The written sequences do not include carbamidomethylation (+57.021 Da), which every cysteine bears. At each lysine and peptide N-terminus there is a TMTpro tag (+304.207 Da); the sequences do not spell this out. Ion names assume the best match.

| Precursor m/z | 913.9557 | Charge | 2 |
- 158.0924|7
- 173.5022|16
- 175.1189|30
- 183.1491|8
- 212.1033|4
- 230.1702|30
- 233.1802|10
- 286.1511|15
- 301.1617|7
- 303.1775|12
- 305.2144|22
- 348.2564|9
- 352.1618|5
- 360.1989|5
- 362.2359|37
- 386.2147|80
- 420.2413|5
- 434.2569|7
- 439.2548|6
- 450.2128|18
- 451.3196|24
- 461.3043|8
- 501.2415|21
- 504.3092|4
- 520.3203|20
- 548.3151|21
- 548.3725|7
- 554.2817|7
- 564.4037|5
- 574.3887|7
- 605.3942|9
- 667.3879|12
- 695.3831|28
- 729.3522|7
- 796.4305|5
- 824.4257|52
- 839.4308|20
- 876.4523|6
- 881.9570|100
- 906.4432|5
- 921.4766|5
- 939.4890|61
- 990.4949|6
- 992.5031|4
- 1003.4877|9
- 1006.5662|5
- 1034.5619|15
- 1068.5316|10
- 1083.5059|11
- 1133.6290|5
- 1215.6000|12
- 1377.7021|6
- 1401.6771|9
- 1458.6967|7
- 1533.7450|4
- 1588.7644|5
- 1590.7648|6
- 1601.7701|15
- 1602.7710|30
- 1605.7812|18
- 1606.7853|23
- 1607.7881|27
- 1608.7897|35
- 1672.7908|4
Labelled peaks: y1+ 175.1189 | y2+ 303.1775 | y3+ 450.2128 | y7+ 906.4432 | y8+ 1003.4877 | b1+ 362.2359 | b2+ 548.3151 | b3+ 695.3831 | b4+ 824.4257 | b5+ 921.4766 | b6+ 1034.5619 | b7+ 1133.6290 | b9+ 1377.7021 | y1-NH3+ 158.0924 | y2-NH3+ 286.1511 | y3-CH4SO+ 386.2147 | y4-CH4SO+ 501.2415 | y6-CH4SO+ 729.3522 | y8-CH4SO+ 939.4890 | y9-CH4SO+ 1068.5316 | y10-CH4SO+ 1215.6000 | y11-CH4SO+ 1401.6771 | a2+ 520.3203 | a3+ 667.3879 | a4+ 796.4305 | a6+ 1006.5662 | p-CH4SO++ 881.9570 | int EPLV 439.2548 | int PLVED 554.2817 | whole tag 305.2144
Best match: GWFEPLVEDM[Oxidation]QR
P(correct): 99%
Modifications: oxidation on M10
Molecular formula: C76[13C]7H124N18[15N]2O24S
Mass error: -1.4 ppm
Intensity explained: 62%
Cleavages seen: 10 of 11
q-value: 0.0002

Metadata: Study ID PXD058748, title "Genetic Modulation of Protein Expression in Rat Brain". Sample organism: Rattus norvegicus. Recorded for this sample: material: whole brain. The protein sample was treated with trypsin for digestion. Tandem mass spectra were obtained on Orbitrap Fusion by means of HCD fragmentation.